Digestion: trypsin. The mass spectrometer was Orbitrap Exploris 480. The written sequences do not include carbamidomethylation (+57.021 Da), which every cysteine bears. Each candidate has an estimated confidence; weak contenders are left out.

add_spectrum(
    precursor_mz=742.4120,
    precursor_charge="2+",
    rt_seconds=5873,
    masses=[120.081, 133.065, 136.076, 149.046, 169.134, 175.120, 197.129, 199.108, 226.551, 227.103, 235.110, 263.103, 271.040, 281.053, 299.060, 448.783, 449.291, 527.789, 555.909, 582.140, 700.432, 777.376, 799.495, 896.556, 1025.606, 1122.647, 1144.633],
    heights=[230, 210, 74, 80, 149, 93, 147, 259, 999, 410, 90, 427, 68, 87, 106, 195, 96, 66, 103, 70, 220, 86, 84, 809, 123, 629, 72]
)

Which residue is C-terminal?
The residue is arginine (R).

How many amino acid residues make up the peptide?
The peptide has 13 residues.

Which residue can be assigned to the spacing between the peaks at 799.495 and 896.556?
A difference of 97.061 is observed; it matches proline (P), residue mass 97.053.

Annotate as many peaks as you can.
175.120 [y1 +R]; 700.432 [y6]; 799.495 [y7 +V]; 896.556 [y8 +P]; 448.783 [y8(2+)]; 1025.606 [y9 +E]; 1122.647 [y10 +P]; 263.103 [b2 +FD]; 235.110 [a2]; 169.134 [int(VP-CO)]; 197.129 [int(VP)]; 199.108 [int(PE-CO)]; 227.103 [int(PE)]; 120.081 [immonium F]

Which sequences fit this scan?
FDVPEPVLAVLER (99%)

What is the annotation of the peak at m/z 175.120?
mz=175.120; ion=y1; description=the last residue (R), charge 1+

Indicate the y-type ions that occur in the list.
y1, y6, y7, y8, y9 and y10.

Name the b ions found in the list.
b2.